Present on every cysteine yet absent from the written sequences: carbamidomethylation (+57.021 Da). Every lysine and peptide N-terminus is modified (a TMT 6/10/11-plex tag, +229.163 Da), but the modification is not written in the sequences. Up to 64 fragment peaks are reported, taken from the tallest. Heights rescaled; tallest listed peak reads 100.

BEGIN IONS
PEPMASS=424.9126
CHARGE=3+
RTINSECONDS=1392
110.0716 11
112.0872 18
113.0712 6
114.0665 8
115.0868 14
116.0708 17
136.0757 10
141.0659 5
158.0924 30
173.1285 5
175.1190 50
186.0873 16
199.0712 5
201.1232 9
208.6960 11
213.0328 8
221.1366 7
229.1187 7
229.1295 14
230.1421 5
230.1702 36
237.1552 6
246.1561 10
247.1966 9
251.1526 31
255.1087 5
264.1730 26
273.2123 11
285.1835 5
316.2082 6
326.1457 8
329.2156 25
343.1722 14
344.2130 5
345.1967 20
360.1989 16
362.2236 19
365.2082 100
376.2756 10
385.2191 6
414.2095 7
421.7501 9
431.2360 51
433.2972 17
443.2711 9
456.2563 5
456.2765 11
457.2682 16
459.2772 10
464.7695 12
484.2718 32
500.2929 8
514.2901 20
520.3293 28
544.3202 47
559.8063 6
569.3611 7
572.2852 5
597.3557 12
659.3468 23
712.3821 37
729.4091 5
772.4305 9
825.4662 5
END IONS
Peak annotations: y1 175.1190, y2 246.1561, y3 360.1989, y4 431.2360, y5 544.3202, y6 659.3468, y7 772.4305, y8 2+ 464.7695, b1 345.1967, b2 2+ 251.1526, b4 729.4091, b4 2+ 365.2082, b5 2+ 421.7501, b6 2+ 457.2682, b7 2+ 514.2901, y1-NH3 158.0924, y2-NH3 229.1295, y3-NH3 343.1722, y4-NH3 414.2095, y8-NH3 2+ 456.2563, b2-NH3 484.2718, b3-NH3 597.3557, b4-NH3 712.3821, b5-NH3 825.4662, int AN 186.0873, int ID-CO 201.1232, int ID 229.1187, int RID 385.2191, R-NH3 immonium 112.0872, intact tag 230.1702
Plausible peptides:
1. DRIDIANAR	0.99
Modified residues: only the fixed ones | Elemental formula: C50[13C]4H94N17[15N]O17 | Monoisotopic mass: 1271.7149 Da | Mass error: +0.8 ppm | Intensity explained: 66% | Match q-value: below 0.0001

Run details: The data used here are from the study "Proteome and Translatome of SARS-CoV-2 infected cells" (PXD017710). The origin of the sample is Homo sapiens. Sample conditions: run type: fraction series; material: cells; fraction: 2. The proteins underwent trypsin digestion. Data were collected with HCD fragmentation on Q Exactive HF.